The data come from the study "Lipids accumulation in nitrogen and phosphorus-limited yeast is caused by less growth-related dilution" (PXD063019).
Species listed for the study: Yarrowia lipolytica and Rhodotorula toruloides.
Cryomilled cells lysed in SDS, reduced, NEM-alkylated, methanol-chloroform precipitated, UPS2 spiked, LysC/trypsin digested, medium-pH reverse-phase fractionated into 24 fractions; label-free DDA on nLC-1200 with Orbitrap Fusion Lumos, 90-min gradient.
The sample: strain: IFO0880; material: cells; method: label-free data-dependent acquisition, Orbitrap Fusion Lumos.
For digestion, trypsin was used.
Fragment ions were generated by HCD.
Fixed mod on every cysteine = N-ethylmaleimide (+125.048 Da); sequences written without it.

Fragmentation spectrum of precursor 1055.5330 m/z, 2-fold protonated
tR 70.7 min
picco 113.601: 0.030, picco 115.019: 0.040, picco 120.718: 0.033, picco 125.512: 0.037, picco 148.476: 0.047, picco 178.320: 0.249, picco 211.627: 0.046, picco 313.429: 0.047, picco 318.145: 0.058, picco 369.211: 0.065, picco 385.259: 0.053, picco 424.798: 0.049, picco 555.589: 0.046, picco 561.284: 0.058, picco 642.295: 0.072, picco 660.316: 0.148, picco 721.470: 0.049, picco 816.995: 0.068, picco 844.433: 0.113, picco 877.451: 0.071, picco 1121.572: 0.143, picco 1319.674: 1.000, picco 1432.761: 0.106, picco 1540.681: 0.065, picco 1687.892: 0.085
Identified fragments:
318.145 → b3-H2O+
369.211 → internal PSAI
385.259 → y3+
561.284 → y9++
844.433 → y15++
877.451 → y7+
1121.572 → y9+
1319.674 → y11+
1432.761 → y12+
1687.892 → y15+
Likeliest peptide: STFSPSAIPTPFPEHELPR
Probability correct: 90%
PTMs: none | Elemental formula: C97H144N24O29 | Calculated mass: 2109.0531 Da | Matched intensity: 63% | Backbone bonds with an ion: 6 of 18 | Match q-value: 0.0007 | Protein match: Uncharacterized protein (FGENESH: predicted gene_10.150, A0A0K3CL82) | Order not fixed by the main ion series: S1-S4, P5-A7, P9-T10, P11-F12, P13-E16, L17-R19